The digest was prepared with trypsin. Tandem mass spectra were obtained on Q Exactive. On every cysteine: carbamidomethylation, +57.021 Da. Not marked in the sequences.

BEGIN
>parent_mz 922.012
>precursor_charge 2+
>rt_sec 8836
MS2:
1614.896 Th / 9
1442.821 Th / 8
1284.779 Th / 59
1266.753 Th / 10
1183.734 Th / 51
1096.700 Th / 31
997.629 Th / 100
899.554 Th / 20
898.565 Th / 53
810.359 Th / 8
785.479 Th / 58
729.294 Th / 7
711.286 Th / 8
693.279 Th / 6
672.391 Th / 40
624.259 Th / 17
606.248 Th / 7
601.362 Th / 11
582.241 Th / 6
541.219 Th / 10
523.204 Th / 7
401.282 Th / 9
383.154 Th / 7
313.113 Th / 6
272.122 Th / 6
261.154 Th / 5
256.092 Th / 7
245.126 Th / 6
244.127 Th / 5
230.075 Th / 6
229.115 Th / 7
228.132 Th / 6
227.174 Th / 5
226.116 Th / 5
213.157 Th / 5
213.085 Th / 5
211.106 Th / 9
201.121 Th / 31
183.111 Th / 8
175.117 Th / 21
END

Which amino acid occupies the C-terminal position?
Arginine [R].

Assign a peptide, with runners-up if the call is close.
1. EVGDGTTSVVILAAELLR 0.99

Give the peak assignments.
y1 = 175.117, a2 = 201.121, b2-H2O = 211.106, int(VI) = 213.157, int(IL) = 227.174, b2 = 229.115, int(GDG) = 230.075, int(VGD) = 272.122, b4-H2O = 383.154, y3 = 401.282, b6-H2O = 541.219, y5 = 601.362, y6 = 672.391, b8-H2O = 729.294, y7 = 785.479, y8 = 898.565, y9 = 997.629, y10 = 1096.700, y11 = 1183.734, y12-H2O = 1266.753, y12 = 1284.779, y16 = 1614.896

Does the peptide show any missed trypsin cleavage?
The peptide contains none.

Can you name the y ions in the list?
y1, y3, y5, y6, y7, y8, y9, y10, y11, y12 and y16.

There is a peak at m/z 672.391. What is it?
m/z 672.391 is due to y6, that is, the last 6 residues (AAELLR), charge 1+.

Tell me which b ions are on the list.
b2.